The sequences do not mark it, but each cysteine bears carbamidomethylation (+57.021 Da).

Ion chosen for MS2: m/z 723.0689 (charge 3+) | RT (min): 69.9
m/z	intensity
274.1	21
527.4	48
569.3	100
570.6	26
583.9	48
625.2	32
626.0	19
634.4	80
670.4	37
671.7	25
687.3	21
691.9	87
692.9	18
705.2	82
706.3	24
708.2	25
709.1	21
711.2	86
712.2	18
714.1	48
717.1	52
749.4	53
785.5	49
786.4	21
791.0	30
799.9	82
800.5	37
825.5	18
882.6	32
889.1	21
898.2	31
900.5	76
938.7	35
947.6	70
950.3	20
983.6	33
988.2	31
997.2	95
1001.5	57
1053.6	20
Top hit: LGQKPTTVIDLTDDTPVVVR
Estimated probability: 99%
Theoretical neutral mass: 2166.1896 Da; Mass error: -2.2 ppm; Explained intensity: 65%; Bond coverage: 10 of 19; Protein: Uncharacterized protein YciO (yciO, P0AFR4); Protein positions: 177-196; Taxon: Escherichia coli; Peptide ends: one end was not made by the enzyme
Marked peaks: {"y2": 274.1, "b10++": 527.4, "y5": 569.3, "b11++": 583.9, "b12++": 634.4, "y6": 670.4, "y12++": 671.7, "b13++": 691.9, "p-H2O+++": 717.1, "b14++": 749.4, "y7": 785.5, "y7 13C": 786.4, "b15++": 799.9, "b8": 825.5, "b17-H2O++": 889.1, "b17++": 898.2, "y8": 900.5, "b9 or b18-H2O++": 938.7, "b18++": 947.6, "b19++": 997.2, "y9": 1001.5, "b10": 1053.6}

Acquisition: Species of origin: Escherichia coli. The digest was prepared with trypsin. Spectra were acquired by CID fragmentation. Fragment masses are of low resolution, good to about 0.5 m/z.